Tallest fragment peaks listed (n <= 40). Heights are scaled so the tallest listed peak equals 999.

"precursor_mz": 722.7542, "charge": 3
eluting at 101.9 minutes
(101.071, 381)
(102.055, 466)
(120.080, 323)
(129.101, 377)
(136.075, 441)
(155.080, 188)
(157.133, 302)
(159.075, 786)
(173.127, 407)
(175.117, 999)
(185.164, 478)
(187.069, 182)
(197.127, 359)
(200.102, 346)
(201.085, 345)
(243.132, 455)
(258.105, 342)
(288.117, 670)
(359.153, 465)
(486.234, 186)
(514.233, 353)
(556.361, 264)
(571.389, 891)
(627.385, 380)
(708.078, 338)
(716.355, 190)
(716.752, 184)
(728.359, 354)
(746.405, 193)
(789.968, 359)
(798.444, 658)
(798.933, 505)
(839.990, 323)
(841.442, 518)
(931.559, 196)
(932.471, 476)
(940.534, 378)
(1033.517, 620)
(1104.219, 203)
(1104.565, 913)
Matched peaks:
102.055 Imm-E
159.075 b(2)
175.117 y(1)
258.105 internal GEA
288.117 b(3)
359.153 b(4)
571.389 y(5)
716.752 parent-H2O^3+
789.968 y(13)-NH3^2+
798.444 b(14)^2+
931.559 y(16)-NH3^2+
Plausible peptides:
  TGEALVIELERRLDALVLR: 90%
Chemical formula: C95H168N28O29
Explained intensity: 36%
Bonds covered: 5 of 18
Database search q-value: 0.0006
Protein's organism: Streptomyces coelicolor
Observed mass: 2165.241 Da
Residues the ladder does not order: T1-G2, L5-D14, A15-L18

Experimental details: The sample was taken from Streptomyces coelicolor A3(2). Experimental condition: strain: A3(2); material: 70S ribosome fraction; genotype: wild type; treatment: untreated. Digestion: trypsin. MS/MS on Q Exactive, fragmentation by HCD.